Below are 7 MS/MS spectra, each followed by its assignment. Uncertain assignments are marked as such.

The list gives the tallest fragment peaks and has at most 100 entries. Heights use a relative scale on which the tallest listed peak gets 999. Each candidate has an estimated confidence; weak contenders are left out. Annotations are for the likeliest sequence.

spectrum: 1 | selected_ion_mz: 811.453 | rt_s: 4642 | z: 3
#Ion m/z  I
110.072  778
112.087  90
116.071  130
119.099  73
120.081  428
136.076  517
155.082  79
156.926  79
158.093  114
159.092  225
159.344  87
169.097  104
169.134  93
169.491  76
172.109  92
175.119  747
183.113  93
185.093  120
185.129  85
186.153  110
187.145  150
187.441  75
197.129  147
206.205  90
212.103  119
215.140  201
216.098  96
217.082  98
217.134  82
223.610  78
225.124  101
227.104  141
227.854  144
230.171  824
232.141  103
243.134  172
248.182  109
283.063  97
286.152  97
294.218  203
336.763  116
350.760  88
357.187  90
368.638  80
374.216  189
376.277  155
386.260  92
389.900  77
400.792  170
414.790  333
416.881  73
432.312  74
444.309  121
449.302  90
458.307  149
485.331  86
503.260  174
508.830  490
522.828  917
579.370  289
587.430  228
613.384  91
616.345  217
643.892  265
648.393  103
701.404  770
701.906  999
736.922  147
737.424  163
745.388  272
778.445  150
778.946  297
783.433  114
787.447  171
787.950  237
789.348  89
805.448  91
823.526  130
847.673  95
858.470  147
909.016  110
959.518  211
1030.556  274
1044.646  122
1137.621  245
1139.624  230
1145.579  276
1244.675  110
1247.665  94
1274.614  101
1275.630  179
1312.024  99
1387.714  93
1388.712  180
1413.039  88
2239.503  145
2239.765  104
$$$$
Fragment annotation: 175.119 y1 +R, 374.216 y3 +AQ, 503.260 y4 +E, 616.345 y5 +L, 745.388 y6 +E, 858.470 y7 +I, 959.518 y8 +T, 1030.556 y9 +A, 1145.579 y10 +D, 1274.614 y11 +E, 1387.714 y12 +L, 587.430 b1 +[+229.1629]-K[+229.1629], 294.218 b1++, 350.760 b2++ +I, 414.790 b3++ +Q, 458.307 b4++ +S, 1044.646 b5 +E, 522.828 b5++, 579.370 b6++ +L, 643.892 b7++ +E, 701.404 b8++ +D, 736.922 b9++ +A, 787.447 b10++ +T, 158.093 y1-NH3, 286.152 y2-NH3, 357.187 y3-NH3, 449.302 b4-H2O++, 778.445 b10-H2O++, 805.448 precursor-NH3+++, 112.087 Imm-R-NH3, 230.171 intact tag, 701.906 b8++ isotope, 737.424 b9++ isotope, 778.946 b10-H2O++ isotope, 787.950 b10++ isotope, 1388.712 y12 isotope
Peptide call: [+229.1629]-K[+229.1629]IQSELEDATIELEAQR as its M+1 isotope (0.99)
PTMs: a TMT 6/10/11-plex tag on the N-terminus and a TMT 6/10/11-plex tag on K1; Formula: C99[13C]8H181N25[15N]2O36

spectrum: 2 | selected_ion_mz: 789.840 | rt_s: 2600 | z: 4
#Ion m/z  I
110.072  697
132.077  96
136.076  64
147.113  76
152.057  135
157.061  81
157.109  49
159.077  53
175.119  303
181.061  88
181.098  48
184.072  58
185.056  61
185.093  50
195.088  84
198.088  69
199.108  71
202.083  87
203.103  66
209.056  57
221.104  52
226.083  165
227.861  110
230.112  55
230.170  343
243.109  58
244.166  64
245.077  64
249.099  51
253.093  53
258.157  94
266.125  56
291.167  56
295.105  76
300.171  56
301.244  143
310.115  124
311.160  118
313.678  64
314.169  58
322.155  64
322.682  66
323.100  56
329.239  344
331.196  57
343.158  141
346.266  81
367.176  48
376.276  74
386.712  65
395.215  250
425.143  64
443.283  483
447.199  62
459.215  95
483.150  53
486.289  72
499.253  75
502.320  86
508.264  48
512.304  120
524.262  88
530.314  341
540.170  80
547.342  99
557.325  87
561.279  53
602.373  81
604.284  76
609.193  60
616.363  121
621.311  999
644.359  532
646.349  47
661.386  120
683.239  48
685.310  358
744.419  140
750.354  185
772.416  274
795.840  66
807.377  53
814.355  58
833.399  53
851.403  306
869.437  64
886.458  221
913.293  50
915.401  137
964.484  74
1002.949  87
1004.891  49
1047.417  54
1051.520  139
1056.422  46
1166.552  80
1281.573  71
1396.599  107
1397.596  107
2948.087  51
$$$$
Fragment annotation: 175.119 y1 +R, 322.155 y2 +M[+15.9949], 459.215 y3 +H, 230.112 y3++, 685.310 y5 +PE, 343.158 y5++, 814.355 y6 +E, 915.401 y7 +T, 329.239 b1 +[+229.1629]-V, 443.283 b2 +N, 530.314 b3 +S, 644.359 b4 +N, 772.416 b5 +Q, 886.458 b6 +N, 157.109 y1-H2O, 258.157 y2-CH4SO, 395.215 y3-CH4SO, 524.262 y4-CH4SO, 621.311 y5-CH4SO, 311.160 y5-CH4SO++, 750.354 y6-CH4SO, 851.403 y7-CH4SO, 964.484 y8-CH4SO, 1051.520 y9-CH4SO, 1166.552 y10-CH4SO, 1281.573 y11-CH4SO, 1396.599 y12-CH4SO, 512.304 b3-H2O, 869.437 b6-NH3, 301.244 a1, 502.320 a3, 616.363 a4, 744.419 a5, 310.115 internal-N[+0.9840]GH, 425.143 internal-N[+0.9840]GHD, 483.150 internal-HDDD, 110.072 Imm-H, 230.170 intact tag, 1397.596 y12-CH4SO isotope
Peptide call: [+229.1629]-VNSNQNQNGNSN[+0.9840]GHDDDSITEPEHM[+15.9949]R as its M+1 isotope (0.45); else [+229.1629]-VNSNQNQN[+0.9840]GNSNGHDDDSITEPEHM[+15.9949]R as its M+1 isotope (0.35); else [+229.1629]-VNSNQNQNGN[+0.9840]SNGHDDDSITEPEHM[+15.9949]R as its M+1 isotope (0.05)

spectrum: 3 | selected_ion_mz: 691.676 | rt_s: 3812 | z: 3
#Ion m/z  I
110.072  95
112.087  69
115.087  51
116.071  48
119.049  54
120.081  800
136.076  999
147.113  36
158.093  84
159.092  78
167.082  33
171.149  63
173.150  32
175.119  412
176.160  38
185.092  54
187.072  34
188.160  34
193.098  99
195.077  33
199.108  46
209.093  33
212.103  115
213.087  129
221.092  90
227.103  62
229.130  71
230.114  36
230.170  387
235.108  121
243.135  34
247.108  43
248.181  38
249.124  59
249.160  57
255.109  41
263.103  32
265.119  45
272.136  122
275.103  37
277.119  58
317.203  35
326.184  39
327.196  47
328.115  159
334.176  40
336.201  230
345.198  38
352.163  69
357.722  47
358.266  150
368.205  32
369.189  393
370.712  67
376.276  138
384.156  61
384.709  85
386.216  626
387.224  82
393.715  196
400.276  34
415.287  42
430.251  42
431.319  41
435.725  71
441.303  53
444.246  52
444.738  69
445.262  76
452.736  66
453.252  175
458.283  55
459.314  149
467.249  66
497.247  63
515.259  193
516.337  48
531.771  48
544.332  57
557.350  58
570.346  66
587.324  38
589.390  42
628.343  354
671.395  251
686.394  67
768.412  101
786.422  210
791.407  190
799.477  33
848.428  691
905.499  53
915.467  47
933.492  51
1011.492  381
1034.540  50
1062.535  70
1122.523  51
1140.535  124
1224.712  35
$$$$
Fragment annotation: 175.119 y1 +R, 386.216 y3 +PN, 515.259 y4 +E, 628.343 y5 +L, 791.407 y6 +Y, 848.428 y7 +G, 1011.492 y8 +Y, 1140.535 y9 +E, 358.266 b1 +[+229.1629]-K, 459.314 b2 +T, 671.395 b4 +PD, 336.201 b4++, 786.422 b5 +D, 393.715 b5++, 933.492 b6 +F, 467.249 b6++, 1062.535 b7 +E, 531.771 b7++, 158.093 y1-NH3, 272.136 y2-NH3, 368.205 y3-H2O, 369.189 y3-NH3, 497.247 y4-H2O, 1122.523 y9-H2O, 441.303 b2-H2O, 327.196 b4-H2O++, 768.412 b5-H2O, 384.709 b5-H2O++, 431.319 a2, 905.499 a6, 1034.540 a7, 185.092 internal-PD-CO, 193.098 internal-YG-CO, 199.108 internal-TP, 209.093 internal-EP-H2O, 212.103 internal-PN, 213.087 internal-PD, 221.092 internal-YG, 227.103 internal-EP, 235.108 internal-DF-CO, 243.135 internal-LE, 249.124 internal-FE-CO, 263.103 internal-DF, 277.119 internal-FE, 328.115 internal-PDD, 334.176 internal-GYL, 384.156 internal-YGY, 112.087 Imm-R-NH3, 120.081 Imm-F, 136.076 Imm-Y, 230.170 intact tag
Peptide call: [+229.1629]-KTPDDFEYGYLEPNR (0.65); else K[+229.1629]TPDDFEYGYLEPNR (0.30)
The site of the modification is ambiguous.

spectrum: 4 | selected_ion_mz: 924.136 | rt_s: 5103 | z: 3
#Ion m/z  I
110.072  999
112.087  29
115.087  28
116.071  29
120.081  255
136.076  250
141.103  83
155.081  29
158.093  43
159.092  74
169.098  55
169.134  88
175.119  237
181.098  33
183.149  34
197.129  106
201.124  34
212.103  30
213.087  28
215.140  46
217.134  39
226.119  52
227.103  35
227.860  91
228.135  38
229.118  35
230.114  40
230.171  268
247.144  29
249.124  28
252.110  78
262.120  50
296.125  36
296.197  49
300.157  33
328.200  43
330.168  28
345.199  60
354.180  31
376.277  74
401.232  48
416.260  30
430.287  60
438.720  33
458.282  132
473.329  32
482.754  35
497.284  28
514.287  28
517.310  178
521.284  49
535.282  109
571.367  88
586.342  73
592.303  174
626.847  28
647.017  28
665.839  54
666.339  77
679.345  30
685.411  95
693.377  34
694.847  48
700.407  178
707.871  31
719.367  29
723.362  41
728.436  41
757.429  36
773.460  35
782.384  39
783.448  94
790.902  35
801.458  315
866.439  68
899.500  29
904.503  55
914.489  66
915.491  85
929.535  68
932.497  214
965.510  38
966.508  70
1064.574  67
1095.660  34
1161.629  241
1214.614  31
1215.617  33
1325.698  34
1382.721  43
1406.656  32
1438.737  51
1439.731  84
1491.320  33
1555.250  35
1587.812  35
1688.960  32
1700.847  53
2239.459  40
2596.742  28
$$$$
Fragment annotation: 175.119 y1 +R, 416.260 y4 +AGL, 517.310 y5 +T, 719.367 y7 +SD, 866.439 y8 +F, 965.510 y9 +V, 1064.574 y10 +V, 1161.629 y11 +P, 1438.737 y14 +GGY, 345.199 b1 +[+229.1629]-D, 458.282 b2 +I, 571.367 b3 +I, 700.407 b4 +E, 801.458 b5 +T, 932.497 b6 +M, 535.282 b7++ +H, 592.303 b8++ +N, 665.839 b9++ +F, 158.093 y1-NH3, 328.200 y3-NH3, 783.448 b5-H2O, 914.489 b6-H2O, 430.287 a2, 773.460 a5, 904.503 a6, 169.134 internal-PV-CO, 197.129 internal-PV, 212.103 internal-TAG-H2O, 230.114 internal-TAG, 247.144 internal-VF, 252.110 internal-HN, 262.120 internal-NF, 296.197 internal-PVV, 110.072 Imm-H, 112.087 Imm-R-NH3, 120.081 Imm-F, 136.076 Imm-Y, 230.171 intact tag, 666.339 b9++ isotope, 915.491 b6-H2O isotope, 966.508 y9 isotope, 1439.731 y14 isotope
Peptide call: [+229.1629]-DIIETMHNFGGYPVVFSDTAGLR as its M+2 isotope (0.98)
PTMs: a TMT 6/10/11-plex tag on the N-terminus; Formula: C122[13C]4H191N30[15N]O37S

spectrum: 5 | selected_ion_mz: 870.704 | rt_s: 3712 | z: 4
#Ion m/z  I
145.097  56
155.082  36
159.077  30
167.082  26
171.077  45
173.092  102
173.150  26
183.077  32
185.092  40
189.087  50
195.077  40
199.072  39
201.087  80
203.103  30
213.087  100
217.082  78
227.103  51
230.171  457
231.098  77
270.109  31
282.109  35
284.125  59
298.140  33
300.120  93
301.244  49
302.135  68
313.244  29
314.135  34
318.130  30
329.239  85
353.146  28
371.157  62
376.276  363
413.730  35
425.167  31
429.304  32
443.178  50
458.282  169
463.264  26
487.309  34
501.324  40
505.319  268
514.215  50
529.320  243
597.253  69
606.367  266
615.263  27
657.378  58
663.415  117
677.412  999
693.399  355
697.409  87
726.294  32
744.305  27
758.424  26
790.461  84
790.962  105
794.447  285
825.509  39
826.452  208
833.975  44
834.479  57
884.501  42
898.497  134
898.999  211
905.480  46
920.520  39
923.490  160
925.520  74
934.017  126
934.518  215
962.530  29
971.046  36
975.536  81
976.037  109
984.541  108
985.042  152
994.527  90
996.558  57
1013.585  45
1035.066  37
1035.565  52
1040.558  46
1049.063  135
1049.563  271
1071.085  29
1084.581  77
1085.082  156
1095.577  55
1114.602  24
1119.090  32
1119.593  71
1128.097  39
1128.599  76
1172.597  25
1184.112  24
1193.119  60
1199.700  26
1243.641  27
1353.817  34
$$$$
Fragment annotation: 376.276 y1 +K[+229.1629], 505.319 y2 +E, 606.367 y3 +T, 693.399 y4 +S, 794.447 y5 +T, 923.490 y6 +E, 994.527 y7 +A, 1095.577 y8 +T, 329.239 b1 +[+229.1629]-V, 458.282 b2 +E, 529.320 b3 +A, 697.409 b5 +PA, 826.452 b6 +E, 925.520 b7 +V, 996.558 b8 +A, 1353.817 b9 +K[+229.1629], 677.412 b9++, 790.461 b11++ +PE, 833.975 b12++ +S, 898.497 b13++ +E, 934.017 b14++ +A, 984.541 b15++ +T, 1049.063 b16++ +E, 1084.581 b17++ +A, 1128.097 b18++ +S, 487.309 y2-H2O, 905.480 y6-H2O, 975.536 b15-H2O++, 1040.558 b16-NH3++, 1119.090 b18-H2O++, 1119.593 b18-NH3++, 1184.112 b19-NH3++, 301.244 a1, 501.324 a3, 145.097 internal-AT-CO, 155.082 internal-AT-H2O, 159.077 internal-AS, 171.077 internal-TS-H2O, 173.092 internal-AT, 183.077 internal-EA-H2O, 189.087 internal-TS, 199.072 internal-ES-H2O, 201.087 internal-EA, 203.103 internal-TE-CO, 213.087 internal-TE-H2O, 217.082 internal-ES, 227.103 internal-PE, 231.098 internal-TE, 284.125 internal-EAT-H2O, 298.140 internal-EAP, 300.120 internal-SET-H2O, 302.135 internal-EAT, 314.135 internal-PES, 318.130 internal-SET, 429.304 internal-AK[+229.1629], 443.178 internal-PESE, 514.215 internal-PESEA, 615.263 internal-PESEAT, 825.509 internal-PAEVAK[+229.1629], 230.171 intact tag, 790.962 b11++ isotope, 834.479 b12++ isotope, 898.999 b13++ isotope, 934.518 b14++ isotope, 976.037 b15-H2O++ isotope, 985.042 b15++ isotope, 1049.563 b16++ isotope, 1085.082 b17++ isotope, 1128.599 b18++ isotope
Peptide call: [+229.1629]-VEAPAEVAK[+229.1629]PESEATEASETAETSTEK[+229.1629] as its M+1 isotope (0.99)
PTMs: a TMT 6/10/11-plex tag on the N-terminus, a TMT 6/10/11-plex tag on K9 and a TMT 6/10/11-plex tag on K27; Formula: C139[13C]12H247N32[15N]3O57

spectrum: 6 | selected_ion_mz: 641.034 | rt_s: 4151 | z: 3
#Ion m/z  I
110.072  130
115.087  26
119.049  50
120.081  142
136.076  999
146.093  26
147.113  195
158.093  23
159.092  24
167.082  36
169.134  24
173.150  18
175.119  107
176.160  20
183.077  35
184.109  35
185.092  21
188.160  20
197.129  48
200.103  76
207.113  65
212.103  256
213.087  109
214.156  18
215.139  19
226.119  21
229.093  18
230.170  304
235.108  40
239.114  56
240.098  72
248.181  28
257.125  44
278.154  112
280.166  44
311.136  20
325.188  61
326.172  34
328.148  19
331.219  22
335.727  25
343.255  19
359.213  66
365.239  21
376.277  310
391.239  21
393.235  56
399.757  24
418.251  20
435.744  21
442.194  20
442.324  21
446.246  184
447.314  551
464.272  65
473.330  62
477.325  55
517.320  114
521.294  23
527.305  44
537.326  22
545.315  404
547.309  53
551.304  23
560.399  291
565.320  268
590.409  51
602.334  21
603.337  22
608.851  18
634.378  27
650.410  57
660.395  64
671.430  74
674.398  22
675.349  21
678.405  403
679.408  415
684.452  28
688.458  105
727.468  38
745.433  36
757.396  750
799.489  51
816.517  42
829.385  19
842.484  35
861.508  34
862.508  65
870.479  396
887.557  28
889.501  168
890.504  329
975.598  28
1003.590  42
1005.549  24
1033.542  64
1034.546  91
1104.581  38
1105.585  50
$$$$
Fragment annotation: 376.277 y1 +K[+229.1629], 447.314 y2 +A, 560.399 y3 +L, 688.458 y4 +Q, 816.517 y5 +Q, 887.557 y6 +A, 359.213 b1 +[+229.1629]-E, 446.246 b2 +S, 545.315 b3 +V, 757.396 b5 +PD, 870.479 b6 +L, 1033.542 b7 +Y, 1104.581 b8 +A, 671.430 y4-NH3, 799.489 y5-NH3, 527.305 b3-H2O, 331.219 a1, 418.251 a2, 517.320 a3, 842.484 a6, 1005.549 a7, 169.134 internal-VP-CO, 185.092 internal-PD-CO, 197.129 internal-VP, 200.103 internal-AQ, 207.113 internal-YA-CO, 213.087 internal-PD, 235.108 internal-YA, 257.125 internal-QQ, 326.172 internal-PDL, 136.076 Imm-Y, 230.170 intact tag, 1034.546 b7 isotope, 1105.585 b8 isotope
Peptide call: [+229.1629]-ESVPDLYAQQLAK[+229.1629] as its M+1 isotope (0.99)
PTMs: a TMT 6/10/11-plex tag on the N-terminus and a TMT 6/10/11-plex tag on K13; Formula: C81[13C]8H144N18[15N]2O26

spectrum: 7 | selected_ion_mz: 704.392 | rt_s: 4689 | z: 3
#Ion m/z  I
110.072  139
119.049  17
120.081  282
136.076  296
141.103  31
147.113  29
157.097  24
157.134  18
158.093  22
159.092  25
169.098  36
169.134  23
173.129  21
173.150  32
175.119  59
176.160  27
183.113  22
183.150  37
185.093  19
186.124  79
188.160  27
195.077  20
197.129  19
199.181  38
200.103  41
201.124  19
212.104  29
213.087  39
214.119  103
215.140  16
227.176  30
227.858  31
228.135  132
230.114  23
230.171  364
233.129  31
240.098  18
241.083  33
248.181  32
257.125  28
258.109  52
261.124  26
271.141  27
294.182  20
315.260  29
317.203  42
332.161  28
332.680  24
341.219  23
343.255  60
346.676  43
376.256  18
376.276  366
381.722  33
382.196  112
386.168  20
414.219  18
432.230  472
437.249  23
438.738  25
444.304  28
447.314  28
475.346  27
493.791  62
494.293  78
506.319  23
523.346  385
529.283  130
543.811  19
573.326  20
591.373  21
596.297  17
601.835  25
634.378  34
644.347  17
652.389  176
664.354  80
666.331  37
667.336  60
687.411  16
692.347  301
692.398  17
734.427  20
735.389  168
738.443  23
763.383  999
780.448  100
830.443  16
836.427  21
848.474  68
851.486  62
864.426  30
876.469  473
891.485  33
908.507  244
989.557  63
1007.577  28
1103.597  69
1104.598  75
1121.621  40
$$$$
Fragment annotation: 376.276 y1 +K[+229.1629], 523.346 y2 +F, 652.389 y3 +E, 780.448 y4 +Q, 851.486 y5 +A, 908.507 y6 +G, 1007.577 y7 +V, 1121.621 y8 +N, 317.203 b1 +[+229.1629]-S, 432.230 b2 +D, 529.283 b3 +P, 692.347 b4 +Y, 763.383 b5 +A, 876.469 b6 +I, 989.557 b7 +I, 1103.597 b8 +N, 506.319 y2-NH3, 634.378 y3-H2O, 381.722 y4-H2O++, 891.485 y6-NH3, 1104.598 y8-NH3, 414.219 b2-H2O, 664.354 a4, 735.389 a5, 848.474 a6, 157.097 internal-VG, 185.093 internal-DP-CO, 186.124 internal-NV-CO, 199.181 internal-II-CO, 200.103 internal-AQ, 213.087 internal-DP, 214.119 internal-NV, 227.176 internal-II, 228.135 internal-IN, 230.114 internal-QE-CO, 233.129 internal-PY-CO, 240.098 internal-QE-H2O, 257.125 internal-GAQ, 258.109 internal-QE, 261.124 internal-PY, 271.141 internal-NVG, 332.161 internal-PYA, 341.219 internal-IIN, 386.168 internal-GAQE, 120.081 Imm-F, 136.076 Imm-Y, 230.171 intact tag
Peptide call: [+229.1629]-SDPYAIINVGAQEFK[+229.1629] as its M+1 isotope (0.99)
PTMs: a TMT 6/10/11-plex tag on the N-terminus and a TMT 6/10/11-plex tag on K15; Formula: C91[13C]8H154N20[15N]2O28

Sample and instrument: The sample comes from Drosophila melanogaster. Sample conditions: extract: iPOND streptavidin pull-down of EdU-labelled nascent chromatin; multiplexed conditions: EdU pulse and thymidine chase replicates. Enzyme: trypsin. Peptide fragmentation: HCD.